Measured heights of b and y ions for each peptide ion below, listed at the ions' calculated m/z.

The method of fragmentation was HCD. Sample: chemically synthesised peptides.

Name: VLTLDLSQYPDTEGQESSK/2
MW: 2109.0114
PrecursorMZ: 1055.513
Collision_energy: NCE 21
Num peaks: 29
147.113 1 y1
213.160 2 b2
234.145 3 y2
314.207 5 b3
321.177 7 y3
427.292 2 b4
450.219 6 y4
542.318 13 b5
578.278 1 y5
635.299 11 y6
655.403 14 b6
742.435 7 b7
764.342 5 y7
865.390 5 y8
870.493 17 b8
898.913 4 y16(2+)
949.437 9 y17(2+)
980.417 3 y9
1033.556 36 b9
1077.469 100 y10
1240.533 43 y11
1346.684 1 b12
1368.591 13 y12
1455.623 26 y13
1475.726 2 b13
1568.708 6 y14
1660.807 1 b15
1683.734 7 y15
1789.849 2 b16

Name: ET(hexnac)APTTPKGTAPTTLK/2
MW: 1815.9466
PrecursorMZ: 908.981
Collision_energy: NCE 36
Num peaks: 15
147.113 21 y1
260.197 18 y2
361.245 8 y3
507.303 13 y10(2+)
557.827 12 y11(2+)
559.345 40 y5
630.382 14 y6
656.877 72 y13(2+)
692.396 24 y14(2+)
788.451 31 y8
916.546 4 y9
1013.599 100 y10
1114.647 16 y11
1215.694 8 y12
1312.747 36 y13

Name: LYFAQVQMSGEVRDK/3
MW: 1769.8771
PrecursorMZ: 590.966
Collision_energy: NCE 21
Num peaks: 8
277.155 18 b2
424.223 2 b3
525.256 1 y9(2+)
574.790 3 y10(2+)
638.819 6 y11(2+)
674.338 18 y12(2+)
747.872 100 y13(2+)
829.404 12 y14(2+)

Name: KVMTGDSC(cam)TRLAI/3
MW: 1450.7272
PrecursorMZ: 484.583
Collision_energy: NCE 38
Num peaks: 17
132.102 97 y1
203.139 24 y2
228.171 22 b2
359.211 24 b3
367.205 2 y6(2+)
472.324 24 y4
517.280 14 b5
568.763 33 b10(2+)
573.372 100 y5
625.305 3 b11(2+)
632.307 36 b6
660.824 2 b12(2+)
719.339 5 b7
733.403 33 y6
820.435 14 y7
935.461 3 y8
980.418 2 b9

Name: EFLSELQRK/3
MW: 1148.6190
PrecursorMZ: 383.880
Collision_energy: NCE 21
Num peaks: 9
272.682 4 y4(2+)
337.203 6 y5(2+)
380.719 100 y6(2+)
431.272 2 y3
437.261 70 y7(2+)
510.795 3 y8(2+)
544.357 4 y4
673.399 2 y5
760.431 2 y6

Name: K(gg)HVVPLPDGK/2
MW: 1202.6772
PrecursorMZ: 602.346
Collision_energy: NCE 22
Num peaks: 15
147.113 11 y1
204.134 49 y2
319.161 6 y3
380.204 53 b2
416.214 61 y4
479.272 33 b3
481.277 8 y9(2+)
578.341 100 b4
626.351 98 y6
725.419 57 y7
788.478 77 b6
824.488 56 y8
961.547 16 y9
1000.557 72 b8
1057.579 14 b9

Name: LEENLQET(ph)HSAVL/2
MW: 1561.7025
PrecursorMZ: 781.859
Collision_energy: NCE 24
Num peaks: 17
132.102 10 y1
231.170 70 y2
243.134 59 b2
372.177 21 b3
486.219 15 b4
599.304 27 b5
631.258 22 b10(2+)
666.777 100 b11(2+)
707.312 24 y6
716.311 93 b12(2+)
727.362 11 b6
964.414 10 y8
1077.498 19 y9
1191.541 16 y10
1320.583 19 y11
1332.547 57 b11
1431.615 11 b12

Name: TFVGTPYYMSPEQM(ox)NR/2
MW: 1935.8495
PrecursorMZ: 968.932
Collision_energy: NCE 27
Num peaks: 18
175.119 6 y1
249.123 39 b2
348.192 10 b3
405.213 8 b4
506.261 10 b5
564.256 4 y4
586.247 4 y9(2+)
667.779 4 y10(2+)
716.305 33 y11(2+)
766.829 6 y12(2+)
790.351 31 y6
844.874 5 y14(2+)
877.383 36 y7
1008.424 27 y8
1171.487 25 y9
1334.550 5 y10
1431.603 100 y11
1589.672 14 y13

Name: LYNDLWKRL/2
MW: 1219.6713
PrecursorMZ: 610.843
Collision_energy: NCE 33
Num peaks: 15
277.155 19 b2
288.203 15 y2
358.234 3 y5(2+)
391.198 4 b3
415.748 3 y6(2+)
416.298 15 y3
472.769 24 y7(2+)
506.225 12 b4
545.296 3 b8(2+)
554.301 49 y8(2+)
602.377 39 y4
715.461 37 y5
830.488 30 y6
944.531 100 y7
1107.595 27 y8

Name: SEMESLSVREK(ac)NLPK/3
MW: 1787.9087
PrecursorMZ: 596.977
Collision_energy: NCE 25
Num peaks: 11
217.082 21 b2
244.166 3 y2
348.122 3 b3
477.165 1 b4
513.309 1 y8(2+)
556.825 6 y9(2+)
613.367 6 y10(2+)
656.883 26 y11(2+)
721.404 35 y12(2+)
786.924 100 y13(2+)
851.446 2 y14(2+)

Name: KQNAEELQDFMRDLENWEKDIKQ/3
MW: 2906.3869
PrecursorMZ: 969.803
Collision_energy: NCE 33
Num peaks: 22
147.076 73 y1
257.161 19 b2
275.171 100 y2
371.204 8 b3
388.255 41 y3
503.282 22 y4
571.283 11 b5
631.377 16 y5
700.326 8 b6
760.420 8 y6
803.370 8 b13(2+)
813.410 8 b7
926.457 16 y14(2+)
981.455 22 b16(2+)
1056.496 16 b9
1074.494 19 b17(2+)
1104.541 11 y17(2+)
1139.016 8 b18(2+)
1169.063 11 y18(2+)
1260.577 27 b20(2+)
1317.119 11 b21(2+)
1326.124 16 y21(2+)

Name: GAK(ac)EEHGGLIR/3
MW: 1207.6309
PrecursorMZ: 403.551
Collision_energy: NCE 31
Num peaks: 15
129.066 19 b2
175.119 26 y1
288.203 8 y2
299.171 9 b3
326.698 57 y6(2+)
391.219 9 y7(2+)
401.287 5 y3
455.741 16 y8(2+)
458.309 18 y4
515.330 100 y5
540.793 70 y9(2+)
576.312 3 y10(2+)
652.389 32 y6
781.432 24 y7
910.474 13 y8

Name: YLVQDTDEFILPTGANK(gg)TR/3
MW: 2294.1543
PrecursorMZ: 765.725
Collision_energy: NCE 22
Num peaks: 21
175.119 4 y1
277.155 19 b2
376.223 6 b3
479.757 66 y8(2+)
504.282 3 b4
536.299 16 y9(2+)
632.347 4 y4
760.406 17 y6
835.383 3 b7
838.934 4 y14(2+)
861.454 7 y7
896.447 7 y15(2+)
958.506 100 y8
960.477 22 y16(2+)
964.426 9 b8
1010.011 20 y17(2+)
1010.505 22 b17(2+)
1071.591 16 y9
1111.494 27 b9
1224.578 25 b10
1337.662 7 b11

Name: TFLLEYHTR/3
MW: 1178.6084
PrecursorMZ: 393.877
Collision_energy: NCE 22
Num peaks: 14
175.119 1 y1
207.116 1 y3(2+)
249.123 21 b2
276.167 4 y2
288.648 5 y4(2+)
353.169 7 y5(2+)
362.207 2 b3
409.711 38 y6(2+)
413.226 7 y3
466.253 100 y7(2+)
539.788 18 y8(2+)
576.289 15 y4
705.331 29 y5
818.416 9 y6